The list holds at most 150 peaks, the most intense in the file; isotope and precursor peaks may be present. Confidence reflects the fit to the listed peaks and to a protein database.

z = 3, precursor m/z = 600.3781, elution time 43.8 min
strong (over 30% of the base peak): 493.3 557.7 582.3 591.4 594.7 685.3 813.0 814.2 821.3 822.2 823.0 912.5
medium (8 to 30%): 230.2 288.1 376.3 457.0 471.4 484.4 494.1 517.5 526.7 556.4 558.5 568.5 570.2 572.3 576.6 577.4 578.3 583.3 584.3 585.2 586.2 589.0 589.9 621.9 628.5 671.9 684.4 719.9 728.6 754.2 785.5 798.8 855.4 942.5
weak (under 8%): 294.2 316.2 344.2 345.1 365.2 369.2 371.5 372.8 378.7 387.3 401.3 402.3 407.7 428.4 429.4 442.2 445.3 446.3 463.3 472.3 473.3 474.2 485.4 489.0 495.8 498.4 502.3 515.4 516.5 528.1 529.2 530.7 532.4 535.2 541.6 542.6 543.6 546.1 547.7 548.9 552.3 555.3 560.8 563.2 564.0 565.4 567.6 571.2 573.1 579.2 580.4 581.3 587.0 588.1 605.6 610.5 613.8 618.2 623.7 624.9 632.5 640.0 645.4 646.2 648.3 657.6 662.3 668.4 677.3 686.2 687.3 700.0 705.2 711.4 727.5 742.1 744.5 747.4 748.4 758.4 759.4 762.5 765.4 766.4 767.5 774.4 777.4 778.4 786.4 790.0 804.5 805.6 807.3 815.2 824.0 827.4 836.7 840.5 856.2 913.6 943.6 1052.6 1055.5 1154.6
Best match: (tmt)-NIVEEQLVLK(tmt)R (0.99)
Modifications: a TMT 6/10/11-plex tag on the N-terminus and a TMT 6/10/11-plex tag on K10; Calculated monoisotopic mass: 1798.1082 Da; Bonds covered: 9 of 10; Protein: Complex I assembly factor ACAD9, mitochondrial (Acad9, Q8JZN5); Location: 526-536; Protein's organism: Mus musculus; Observed mass: 1798.112 Da; Residues whose order the peaks leave open: L9-K10
Ions assigned:
344.2 b1
457.0 b2
493.3 y6^2
556.4 b3
557.7 y7^2
578.3 b8^2
594.7 prec-18^3
645.4 y3
646.2 y3 M+1
671.9 y9^2
685.3 b4
686.2 b4 M+1
728.6 y10^2
813.0 b10^2
942.5 b6
943.6 b6 M+1
1055.5 b7
1154.6 b8

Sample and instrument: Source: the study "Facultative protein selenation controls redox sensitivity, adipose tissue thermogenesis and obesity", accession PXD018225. In terms of species, the sample is from Mus musculus. The protein sample was treated with trypsin for digestion. Tandem mass spectra were obtained on LTQ Orbitrap Velos by means of CID fragmentation. Fragment m/z values are accurate only to about 0.5.